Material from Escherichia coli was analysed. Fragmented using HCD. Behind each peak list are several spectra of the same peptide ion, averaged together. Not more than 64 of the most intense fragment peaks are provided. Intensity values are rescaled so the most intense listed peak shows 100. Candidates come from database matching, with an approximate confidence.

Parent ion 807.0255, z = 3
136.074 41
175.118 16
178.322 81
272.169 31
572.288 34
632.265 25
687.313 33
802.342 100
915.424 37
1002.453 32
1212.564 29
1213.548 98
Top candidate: MGIDTNPANYEPNSIN[Deamidated]DNWPR
Certainty: 90%
Modified residues: deamidation on N16; Theoretical neutral mass: 2418.0546 Da; Explained intensity: 80%; Taxon: Escherichia coli; Residues the ladder does not order: M1-N6, P7-E11, P12-N13, N18-W19
Labelled peaks:
136.074 41 imm(Y)
175.118 16 y1
178.322 81 ?
272.169 31 y2
572.288 34 y4
632.265 25 b6
687.313 33 y5
802.342 100 y6
915.424 37 y7
1002.453 32 y8
1212.564 29 ?
1213.548 98 y10